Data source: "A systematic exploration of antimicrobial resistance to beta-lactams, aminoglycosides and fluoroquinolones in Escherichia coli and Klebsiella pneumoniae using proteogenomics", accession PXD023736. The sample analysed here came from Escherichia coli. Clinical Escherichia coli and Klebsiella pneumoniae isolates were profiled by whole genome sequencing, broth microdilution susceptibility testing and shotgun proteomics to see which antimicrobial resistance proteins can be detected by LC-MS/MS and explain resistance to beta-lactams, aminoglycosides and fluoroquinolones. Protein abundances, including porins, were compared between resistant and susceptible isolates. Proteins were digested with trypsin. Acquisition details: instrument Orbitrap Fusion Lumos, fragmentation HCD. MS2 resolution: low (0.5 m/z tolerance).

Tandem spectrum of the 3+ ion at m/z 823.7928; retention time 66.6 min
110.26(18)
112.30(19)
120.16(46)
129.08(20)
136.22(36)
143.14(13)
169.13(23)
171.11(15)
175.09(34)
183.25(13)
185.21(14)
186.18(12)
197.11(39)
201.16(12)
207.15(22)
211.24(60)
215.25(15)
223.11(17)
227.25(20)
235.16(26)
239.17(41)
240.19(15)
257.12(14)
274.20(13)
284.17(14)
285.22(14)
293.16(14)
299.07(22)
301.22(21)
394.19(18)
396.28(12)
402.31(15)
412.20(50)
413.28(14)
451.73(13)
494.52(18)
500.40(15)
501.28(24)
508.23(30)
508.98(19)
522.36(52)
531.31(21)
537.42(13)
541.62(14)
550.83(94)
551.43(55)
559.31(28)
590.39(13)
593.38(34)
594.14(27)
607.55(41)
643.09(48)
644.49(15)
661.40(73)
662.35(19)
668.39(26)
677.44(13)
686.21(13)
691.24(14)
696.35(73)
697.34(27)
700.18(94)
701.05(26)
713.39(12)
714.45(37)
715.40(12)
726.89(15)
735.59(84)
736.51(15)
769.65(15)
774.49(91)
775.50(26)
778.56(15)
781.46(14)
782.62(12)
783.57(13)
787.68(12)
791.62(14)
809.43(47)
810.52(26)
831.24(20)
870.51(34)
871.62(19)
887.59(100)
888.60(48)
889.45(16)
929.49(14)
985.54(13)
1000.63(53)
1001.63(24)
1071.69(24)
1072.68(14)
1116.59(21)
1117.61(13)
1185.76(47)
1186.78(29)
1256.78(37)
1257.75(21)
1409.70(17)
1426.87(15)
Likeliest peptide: (+26)-LGSQFHIPHGLANALLIC(cam)NVIR
Chance of being right: 0.85
Runners-up: none of these (0.15)
Modified residues: an acetaldehyde adduct on the N-terminus and carbamidomethylation on C18
Precursor mass error: +3.7 ppm
Matched intensity: 60%
Bonds covered: 17 of 21
From protein: Bifunctional aldehyde-alcohol dehydrogenase AdhE (adhE, P0A9Q8)
Order not fixed by the main ion series: L1-G2, P8-H9, N19-I21
Peak labels:
- Imm-F, 120.16
- a2, 169.13
- y1, 175.09
- b2, 197.11
- b3, 284.17
- b4, 412.20
- b4 iso1, 413.28
- y4, 501.28
- b9(2+) or y14(3+), 522.36
- a5, 531.31
- b10(2+), 550.83
- b5, 559.31
- y10(2+), 593.38
- b11(2+), 607.55
- b12(2+), 643.09
- y5, 661.40
- y5 iso1, 662.35
- a6, 668.39
- b6, 696.35
- b6 iso1, 697.34
- b13(2+), 700.18
- b14(2+), 735.59
- y6, 774.49
- y6 iso1, 775.50
- a7, 781.46
- b7, 809.43
- b7 iso1, 810.52
- y15(2+), 831.24
- y7-NH3, 870.51
- y7-NH3 iso1, 871.62
- y7, 887.59
- y7 iso1, 888.60
- y8, 1000.63
- y8 iso1, 1001.63
- y9, 1071.69
- y9 iso1, 1072.68
- y10, 1185.76
- y10 iso1, 1186.78
- y11, 1256.78
- y11 iso1, 1257.75
- y13, 1426.87